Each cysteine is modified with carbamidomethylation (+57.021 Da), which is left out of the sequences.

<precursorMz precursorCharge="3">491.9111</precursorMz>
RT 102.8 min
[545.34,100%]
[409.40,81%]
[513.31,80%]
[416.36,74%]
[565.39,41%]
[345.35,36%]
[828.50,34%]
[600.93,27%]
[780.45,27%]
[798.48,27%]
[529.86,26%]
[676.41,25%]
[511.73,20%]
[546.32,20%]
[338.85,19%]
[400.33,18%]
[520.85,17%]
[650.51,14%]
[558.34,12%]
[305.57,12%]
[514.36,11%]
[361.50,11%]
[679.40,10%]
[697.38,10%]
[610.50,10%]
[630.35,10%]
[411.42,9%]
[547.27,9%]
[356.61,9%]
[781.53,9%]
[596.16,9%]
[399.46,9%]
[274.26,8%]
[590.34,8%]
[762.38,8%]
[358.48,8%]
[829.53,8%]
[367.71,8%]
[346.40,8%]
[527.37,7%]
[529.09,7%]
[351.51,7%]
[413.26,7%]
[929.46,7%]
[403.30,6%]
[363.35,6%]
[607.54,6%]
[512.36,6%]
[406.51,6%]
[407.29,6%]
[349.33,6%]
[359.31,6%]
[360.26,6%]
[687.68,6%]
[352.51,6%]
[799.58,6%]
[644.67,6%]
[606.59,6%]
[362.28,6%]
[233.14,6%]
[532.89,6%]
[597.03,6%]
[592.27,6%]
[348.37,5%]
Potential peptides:
1. HFDIPSTMEAAVR (prob. 99%)
Precursor error: +2.2 ppm
Backbone bonds with an ion: 9 of 12
Observed mass: 1472.711 Da
Residues the ladder does not order: H1-I4
Assignments: 274.26 y2, 338.85 y6²⁺, 345.35 y3, 349.33 b6²⁺, 416.36 y4, 513.31 b4, 514.36 b4+i, 520.85 b9-H2O²⁺, 527.37 y5-H2O, 529.86 b9²⁺, 545.34 y5, 546.32 y5+i, 565.39 b10²⁺, 600.93 b11²⁺, 610.50 b5, 650.51 b12²⁺, 676.41 y6, 679.40 b6-H2O, 697.38 b6, 780.45 b7-H2O, 781.53 b7-H2O+i, 798.48 b7, 799.58 b7+i, 929.46 b8

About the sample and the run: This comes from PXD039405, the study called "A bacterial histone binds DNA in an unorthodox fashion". The sample: organism: Bdellovibrio bacteriovorus; material: cells; extract: sucrose gradient top fraction (soluble cytosolic proteins); method: LTQ Orbitrap Velos, CID, 120 min stepped gradient. Peptides were produced with trypsin as the protease. Fragmentation was done with CID. Fragment tolerance: 0.5 m/z.